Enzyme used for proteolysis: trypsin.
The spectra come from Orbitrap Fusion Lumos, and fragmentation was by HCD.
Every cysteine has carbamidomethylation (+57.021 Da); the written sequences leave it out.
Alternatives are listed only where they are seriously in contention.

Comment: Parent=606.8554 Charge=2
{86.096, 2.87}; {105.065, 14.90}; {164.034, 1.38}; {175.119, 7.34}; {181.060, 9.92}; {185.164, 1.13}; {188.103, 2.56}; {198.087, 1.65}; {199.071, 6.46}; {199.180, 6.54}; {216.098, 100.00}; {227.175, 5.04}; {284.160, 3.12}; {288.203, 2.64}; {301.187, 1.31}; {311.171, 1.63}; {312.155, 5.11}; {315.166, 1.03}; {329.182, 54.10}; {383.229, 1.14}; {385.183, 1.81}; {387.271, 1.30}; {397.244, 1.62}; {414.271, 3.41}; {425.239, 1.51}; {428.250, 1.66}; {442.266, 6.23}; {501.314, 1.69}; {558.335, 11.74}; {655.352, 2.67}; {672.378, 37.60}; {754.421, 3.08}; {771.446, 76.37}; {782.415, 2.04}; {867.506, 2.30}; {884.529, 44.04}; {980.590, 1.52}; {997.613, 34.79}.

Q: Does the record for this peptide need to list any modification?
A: No reportable modification.

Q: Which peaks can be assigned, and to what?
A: 175.119 (y1 +R), 288.203 (y2 +I), 387.271 (y3 +V), 501.314 (y4 +N), 558.335 (y5 +G), 672.378 (y6 +N), 771.446 (y7 +V), 884.529 (y8 +I), 997.613 (y9 +L), 216.098 (b2 +SQ), 329.182 (b3 +L), 442.266 (b4 +I), 655.352 (y6-NH3), 754.421 (y7-NH3), 867.506 (y8-NH3), 980.590 (y9-NH3), 198.087 (b2-H2O), 199.071 (b2-NH3), 311.171 (b3-H2O), 312.155 (b3-NH3), 425.239 (b4-NH3), 188.103 (a2), 301.187 (a3), 414.271 (a4), 199.180 (int(LI-CO)), 227.175 (int(LI)), 385.183 (int(VNGN)), 86.096 (immonium L/I)

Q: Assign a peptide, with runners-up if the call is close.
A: SQLIVNGNVIR
Posterior probability: 0.99

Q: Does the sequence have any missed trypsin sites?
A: None were missed.

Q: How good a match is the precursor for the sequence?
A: Theoretical m/z = 606.8566, thus error = -2.0 ppm.

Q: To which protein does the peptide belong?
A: Glyceraldehyde-3-phosphate dehydrogenase (gap, A0A0S3UIF6), residues 67 to 77; number of other genes with the same peptide: 1.